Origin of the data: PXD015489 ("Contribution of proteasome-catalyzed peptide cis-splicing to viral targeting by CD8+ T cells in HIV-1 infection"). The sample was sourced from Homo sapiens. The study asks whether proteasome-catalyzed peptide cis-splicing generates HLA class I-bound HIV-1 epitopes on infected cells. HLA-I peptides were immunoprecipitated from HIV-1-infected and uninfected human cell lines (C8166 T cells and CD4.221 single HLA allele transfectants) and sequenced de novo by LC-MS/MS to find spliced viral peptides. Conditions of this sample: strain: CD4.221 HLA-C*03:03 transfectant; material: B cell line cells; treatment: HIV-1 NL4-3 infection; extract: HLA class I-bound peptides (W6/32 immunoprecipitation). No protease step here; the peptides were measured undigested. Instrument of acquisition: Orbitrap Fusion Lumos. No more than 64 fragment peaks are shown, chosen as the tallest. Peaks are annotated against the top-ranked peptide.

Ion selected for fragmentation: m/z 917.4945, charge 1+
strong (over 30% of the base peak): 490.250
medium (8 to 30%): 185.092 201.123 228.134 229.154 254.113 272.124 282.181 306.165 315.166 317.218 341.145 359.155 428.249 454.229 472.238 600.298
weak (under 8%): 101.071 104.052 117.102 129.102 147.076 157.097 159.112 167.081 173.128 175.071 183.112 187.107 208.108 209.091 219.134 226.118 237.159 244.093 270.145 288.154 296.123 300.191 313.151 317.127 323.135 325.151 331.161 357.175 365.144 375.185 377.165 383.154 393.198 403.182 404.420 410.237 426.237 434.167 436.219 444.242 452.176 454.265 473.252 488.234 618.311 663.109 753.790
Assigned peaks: y2 = 219.13, y3 = 306.17, y4 = 393.20, y5 = 490.25, y6 = 618.31, b2 = 201.12, b3 = 300.19, b4 = 428.25, y3-18 = 288.15, y4-18 = 375.19, y5-18 = 472.24, y6-18 = 600.30, b4-18 = 410.24, a2 = 173.13, int SS-28 = 147.08, int PS-28 = 157.10, int SV-28 = 159.11, int PS-18 = 167.08, int SS = 175.07, int PS = 185.09, int SV = 187.11, int QP = 226.12, int VQ = 228.13, int PSS-18 = 254.11, int PSS = 272.12, int QPS = 313.15, int SVQ = 315.17, int PSSS = 359.16, imm(Q) = 101.07
First choice: ISVQPSSSL [99%]
Modifications: none
Molecular formula: C39H68N10O15
Theoretical neutral mass: 916.4866 Da
Explained intensity: 67%
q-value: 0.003
Source protein: E3 ubiquitin-protein ligase MARCHF7 (MARCHF7, Q9H992)
Location: 12-20
Neutral mass: 916.487 Da
Order taken from the database: I1-S2, S8-L9